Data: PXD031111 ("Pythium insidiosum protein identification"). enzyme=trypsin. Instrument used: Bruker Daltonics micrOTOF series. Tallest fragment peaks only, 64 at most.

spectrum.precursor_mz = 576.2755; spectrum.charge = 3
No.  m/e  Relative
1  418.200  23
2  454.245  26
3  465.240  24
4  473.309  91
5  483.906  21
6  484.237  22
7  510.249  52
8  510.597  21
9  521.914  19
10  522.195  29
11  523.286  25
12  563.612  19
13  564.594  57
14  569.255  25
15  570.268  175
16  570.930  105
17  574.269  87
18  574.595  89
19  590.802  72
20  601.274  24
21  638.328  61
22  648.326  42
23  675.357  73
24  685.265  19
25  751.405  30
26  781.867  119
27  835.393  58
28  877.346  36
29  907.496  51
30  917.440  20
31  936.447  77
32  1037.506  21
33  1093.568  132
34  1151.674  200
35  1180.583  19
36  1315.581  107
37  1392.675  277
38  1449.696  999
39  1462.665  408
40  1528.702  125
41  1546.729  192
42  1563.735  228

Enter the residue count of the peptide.
16 residues.

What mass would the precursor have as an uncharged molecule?
Multiplying (m/z − 1.00728) by 3 gives a neutral mass of 1725.805 Da.

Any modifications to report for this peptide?
Nope.

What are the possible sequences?
YNGPDSGEGVLDKYGR
P(correct): 0.99
Other contenders: none

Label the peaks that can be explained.
1449.70 (y14), 1392.68 (y13), 1563.74 (y15), 1546.73 (y15-NH3), 570.27 (prec-H2O+++), 1093.57 (y10), 1315.58 (b13-NH3), 590.80 (y11++), 638.33 (y5), 907.50 (y8), 648.33 (y12++), 877.35 (b9), 751.41 (y6), 454.25 (y8++), 484.24 (y14+++ 13C), 483.91 (y14+++), 521.91 (y15+++), 1180.58 (y11)